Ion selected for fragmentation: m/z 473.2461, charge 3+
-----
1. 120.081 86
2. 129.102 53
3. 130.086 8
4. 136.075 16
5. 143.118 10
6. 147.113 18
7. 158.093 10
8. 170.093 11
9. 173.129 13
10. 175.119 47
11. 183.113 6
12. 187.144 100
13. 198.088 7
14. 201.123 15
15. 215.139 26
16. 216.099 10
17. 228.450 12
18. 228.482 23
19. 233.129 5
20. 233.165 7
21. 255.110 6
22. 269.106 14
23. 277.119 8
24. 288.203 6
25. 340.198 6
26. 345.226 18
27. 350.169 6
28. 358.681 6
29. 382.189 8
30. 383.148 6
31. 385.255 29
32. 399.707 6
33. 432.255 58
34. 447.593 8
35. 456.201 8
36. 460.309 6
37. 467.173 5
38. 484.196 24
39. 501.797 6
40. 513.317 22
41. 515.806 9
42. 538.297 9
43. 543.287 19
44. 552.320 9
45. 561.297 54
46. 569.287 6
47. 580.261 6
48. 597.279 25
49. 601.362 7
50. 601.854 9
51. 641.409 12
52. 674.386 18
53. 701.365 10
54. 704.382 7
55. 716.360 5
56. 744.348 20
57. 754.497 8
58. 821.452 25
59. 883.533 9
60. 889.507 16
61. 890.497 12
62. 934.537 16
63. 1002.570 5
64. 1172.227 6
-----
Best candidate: TNMHIFIESGLR
ID confidence: 0.99
Matched intensity: 47%
From protein: Small subunit processome component 20 homolog (UTP20, O75691)
Location: 2078-2089
Species: Homo sapiens
Peak labels: {"120.081": "imm F", "158.093": "y1-NH3", "175.119": "y1", "198.088": "b2-H2O", "216.099": "b2", "269.106": "internal MH", "288.203": "y2", "345.226": "y3", "382.189": "internal MHI", "383.148": "internal NMH", "432.255": "y4", "456.201": "a4", "467.173": "b4-NH3", "484.196": "b4", "543.287": "y5-H2O", "561.297": "y5", "569.287": "a5", "580.261": "b5-NH3", "597.279": "b5", "674.386": "y6", "744.348": "b6", "821.452": "y7", "934.537": "y8"}

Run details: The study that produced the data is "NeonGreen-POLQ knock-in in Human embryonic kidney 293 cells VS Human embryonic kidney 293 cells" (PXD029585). This one is from Homo sapiens. Enzymatic digestion was performed using trypsin. Fragmentation: HCD; instrument: Orbitrap Exploris 480.